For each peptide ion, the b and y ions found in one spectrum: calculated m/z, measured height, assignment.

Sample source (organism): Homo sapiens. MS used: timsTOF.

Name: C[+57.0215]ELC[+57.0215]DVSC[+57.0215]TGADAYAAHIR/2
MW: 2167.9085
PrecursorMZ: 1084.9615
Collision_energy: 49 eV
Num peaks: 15
290.0805 100 b2
403.1646 68 b3
425.2619 57 y3
496.2990 60 y4
563.1953 77 b4
567.3362 27 y5
678.2222 47 b5
730.3995 65 y6
777.2906 30 b6
916.4636 75 y8
987.5007 75 y9
1044.5221 15 y10
1125.4010 49 b9
1145.5698 27 y11
1392.6324 41 y13

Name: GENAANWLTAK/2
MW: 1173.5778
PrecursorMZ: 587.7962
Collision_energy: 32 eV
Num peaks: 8
301.1143 57 b3
319.1976 89 y3
432.2816 75 y4
618.3610 100 y5
732.4039 77 y6
803.4410 67 y7
874.4781 56 y8
988.5211 39 y9

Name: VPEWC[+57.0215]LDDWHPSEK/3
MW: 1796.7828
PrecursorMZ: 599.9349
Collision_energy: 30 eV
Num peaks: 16
363.1874 46 y3
460.2402 100 y4
507.2198 49 y8++
512.2504 50 b4
597.2991 40 y5
643.7772 75 y10++
672.2810 51 b5
736.8168 47 y11++
783.3784 38 y6
785.3651 42 b6
801.3381 47 y12++
849.8645 49 y13++
898.4053 18 y7
1013.4323 55 y8
1015.4189 32 b8
1286.5470 23 y10

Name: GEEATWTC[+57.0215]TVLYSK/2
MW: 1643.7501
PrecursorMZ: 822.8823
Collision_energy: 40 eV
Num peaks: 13
316.1139 36 b3
397.2082 60 y3
488.1987 100 b5
510.2922 38 y4
674.2780 60 b6
710.4083 25 y6
870.4390 26 y7
971.4866 23 y8
1036.4041 14 b9
1135.4724 23 b10
1157.5659 21 y9
1258.6136 5 y10
1329.6508 46 y11

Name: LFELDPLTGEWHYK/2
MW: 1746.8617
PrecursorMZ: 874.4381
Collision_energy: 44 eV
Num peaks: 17
261.1598 44 b2
310.1761 30 y2
390.2024 100 b3
447.2350 41 y3
503.2864 28 b4
618.3134 45 b5
633.3143 44 y4
762.3569 34 y5
819.3784 37 y6
828.4502 27 b7
920.4261 22 y7
929.4979 17 b8
986.5193 31 b9
1033.5101 36 y8
1130.5629 33 y9
1245.5898 32 y10
1358.6740 22 y11

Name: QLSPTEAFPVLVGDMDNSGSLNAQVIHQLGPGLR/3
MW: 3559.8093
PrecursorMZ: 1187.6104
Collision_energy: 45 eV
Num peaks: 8
740.4413 44 y7
877.5002 77 y8
1140.0635 78 y22++
1189.5977 100 y23++
1246.1398 53 y24++
1344.2003 49 y26++
1453.2531 27 y28++
1517.7744 19 y29++

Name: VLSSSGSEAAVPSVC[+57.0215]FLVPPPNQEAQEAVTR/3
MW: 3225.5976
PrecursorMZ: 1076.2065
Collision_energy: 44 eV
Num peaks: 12
670.3337 100 y12++
718.8600 83 y13++
747.3519 36 b8
768.3943 44 y14++
818.3890 33 b9
889.4261 67 b10
903.4531 31 y8
988.4946 47 b11
1169.5967 44 y21++
1271.6478 7 b14
1339.6600 26 y12
1436.7129 13 y13

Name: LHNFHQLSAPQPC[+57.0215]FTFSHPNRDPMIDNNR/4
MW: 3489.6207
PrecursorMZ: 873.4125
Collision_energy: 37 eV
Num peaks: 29
251.1503 58 b2
365.1932 44 b3
389.1932 61 b6++
403.2048 14 y3
489.2512 47 b8++
524.7698 36 b9++
573.2961 40 b10++
631.3158 48 y5
637.3254 42 b11++
649.3205 28 b5
671.3201 39 y11++
685.8518 34 b12++
765.8672 10 b13++
777.3791 40 b6
783.3655 40 y13++
839.4014 56 b14++
856.8997 30 y14++
859.4091 33 y7
890.4631 34 b7
907.4236 54 y15++
963.4594 10 b16++
974.4360 25 y8
977.4952 40 b8
980.9578 87 y16++
1048.5323 32 b9
1060.9731 38 y17++
1109.4995 100 y18++
1222.0552 27 y20++
1273.6437 16 b11

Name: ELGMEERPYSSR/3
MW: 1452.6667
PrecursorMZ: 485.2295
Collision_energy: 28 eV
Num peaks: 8
305.1532 26 y5++
383.2037 31 y6++
447.7250 28 y7++
512.2463 21 y4
577.7666 18 y9++
606.2773 100 y10++
609.2991 28 y5
662.8193 32 y11++

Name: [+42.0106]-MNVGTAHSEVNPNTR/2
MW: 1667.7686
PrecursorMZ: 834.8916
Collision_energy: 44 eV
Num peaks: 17
288.1013 52 b2
387.1697 100 b3
444.1911 6 b4
487.2623 36 y4
545.2388 25 b5
601.3052 54 y5
616.2759 19 b6
700.3737 23 y6
753.3348 44 b7
829.4163 51 y7
840.3669 22 b8
916.4483 38 y8
1053.5072 48 y9
1068.4779 39 b10
1124.5443 37 y10
1282.6134 14 y12
1381.6819 12 y13

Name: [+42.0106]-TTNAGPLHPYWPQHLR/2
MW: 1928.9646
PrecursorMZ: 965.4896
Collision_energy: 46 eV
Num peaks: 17
288.2030 9 y2
359.1561 47 b3
425.2619 18 y3
430.1932 21 b4
487.2147 29 b5
553.3205 37 y4
584.2675 27 b6
650.3733 15 y5
697.3516 25 b7
834.4105 49 b8
836.4526 5 y6
931.4632 6 b9
999.5159 15 y7
1094.5265 27 b10
1096.5687 100 y8
1280.6058 13 b11
1500.7859 17 y12

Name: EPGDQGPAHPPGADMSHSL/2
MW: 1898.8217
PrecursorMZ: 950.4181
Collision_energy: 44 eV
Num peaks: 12
356.1928 100 y3
443.2249 46 y4
574.2654 45 y5
584.2311 53 b6
752.3210 48 b8
760.3294 30 y7
817.3509 12 y8
889.3799 43 b9
914.4036 67 y9
1011.4564 68 y10
1148.5153 45 y11
1544.6434 29 b16